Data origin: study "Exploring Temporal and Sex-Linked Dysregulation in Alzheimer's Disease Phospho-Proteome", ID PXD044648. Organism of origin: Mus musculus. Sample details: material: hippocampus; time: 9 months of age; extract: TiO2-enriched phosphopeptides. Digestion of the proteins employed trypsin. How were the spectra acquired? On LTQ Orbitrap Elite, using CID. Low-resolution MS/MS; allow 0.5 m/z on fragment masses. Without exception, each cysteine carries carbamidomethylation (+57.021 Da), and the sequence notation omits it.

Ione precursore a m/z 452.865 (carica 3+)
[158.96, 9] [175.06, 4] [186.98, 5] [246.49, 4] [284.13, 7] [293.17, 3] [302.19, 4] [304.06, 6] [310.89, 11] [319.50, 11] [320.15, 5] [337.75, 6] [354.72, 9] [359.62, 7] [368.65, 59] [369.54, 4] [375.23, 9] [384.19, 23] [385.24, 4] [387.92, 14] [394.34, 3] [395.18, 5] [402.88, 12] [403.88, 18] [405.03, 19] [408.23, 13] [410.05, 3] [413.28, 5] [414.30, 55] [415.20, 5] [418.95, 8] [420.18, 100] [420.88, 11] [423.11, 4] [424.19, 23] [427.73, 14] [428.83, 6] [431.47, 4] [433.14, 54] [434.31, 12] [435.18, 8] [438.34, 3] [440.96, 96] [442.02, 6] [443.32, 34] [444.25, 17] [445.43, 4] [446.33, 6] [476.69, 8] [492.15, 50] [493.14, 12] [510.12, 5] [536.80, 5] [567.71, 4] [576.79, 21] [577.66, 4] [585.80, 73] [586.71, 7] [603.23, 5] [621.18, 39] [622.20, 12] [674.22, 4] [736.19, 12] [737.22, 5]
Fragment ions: 158.96 a(2); 175.06 y(1); 186.98 b(2); 310.89 y(5)(2+); 319.50 b(6)-H3PO4(2+); 368.65 b(6)(2+); 384.19 b(7)-H3PO4(2+); 405.03 y(3); 420.18 prec-H3PO4(3+); 424.19 y(7)(2+) or b(7)-H2O(2+); 427.73 b(8)-H3PO4(2+); 433.14 b(7)(2+); 476.69 b(8)(2+); 492.15 y(4); 510.12 b(4); 536.80 y(9)-H3PO4(2+); 576.79 y(9)-H2O(2+); 585.80 y(9)(2+); 621.18 y(5); 622.20 y(5) M+1; 736.19 b(6); 737.22 b(6) M+1
Best candidate: SVRS[Phospho]PEESTER
Posterior probability: 0.95
Formula: C50H86N17O25P
Bond coverage: 6 of 10
Protein: Nuclear receptor coactivator 7 (Ncoa7, Q6DFV7)
Protein positions: 350-360
Protein's organism: Mus musculus